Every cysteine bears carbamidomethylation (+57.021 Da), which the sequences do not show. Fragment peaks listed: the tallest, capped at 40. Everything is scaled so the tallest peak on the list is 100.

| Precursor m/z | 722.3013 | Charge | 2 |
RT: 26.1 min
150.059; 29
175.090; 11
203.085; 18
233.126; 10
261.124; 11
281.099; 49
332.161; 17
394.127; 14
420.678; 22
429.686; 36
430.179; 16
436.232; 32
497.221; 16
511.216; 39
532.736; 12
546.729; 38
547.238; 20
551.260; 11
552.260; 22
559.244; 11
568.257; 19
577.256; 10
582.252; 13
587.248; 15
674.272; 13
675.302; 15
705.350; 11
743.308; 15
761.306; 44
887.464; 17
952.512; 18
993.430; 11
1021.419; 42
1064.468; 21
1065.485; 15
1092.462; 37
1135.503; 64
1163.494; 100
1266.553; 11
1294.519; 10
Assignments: y1 150.059; int. AM-CO 175.090; int. AM 203.085; int. PY-CO 233.126; int. PY 261.124; y2 281.099; int. PYA 332.161; b8-H2O 2+ 420.678; b8 2+ 429.686; b9 2+ 511.216; b10 2+ 546.729; a5 559.244; b11 2+ 582.252; b5 587.248; b6 674.272; b7 761.306; a9 993.430; b9 1021.419; a10 1064.468; b10 1092.462; a11 1135.503; b11 1163.494; b12 1294.519
Ranked matches:
* ADRDESSPYAAMM: near certain, 99%
PTMs: none
Elemental formula: C58H90N16O23S2
Precursor error: +5.1 ppm
Explained intensity: 71%
Backbone bonds with an ion: 8 of 12
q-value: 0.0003

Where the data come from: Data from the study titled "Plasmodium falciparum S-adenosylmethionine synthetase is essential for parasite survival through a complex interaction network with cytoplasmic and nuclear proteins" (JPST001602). The sample: organism: Plasmodium falciparum; strain: NF54; extract: streptavidin pull-down of biotinylated proteins; method: nanoLC-MS/MS Orbitrap Exploris 480 DDA positive mode. Peptides were generated by digestion with trypsin. Fragmentation used: HCD.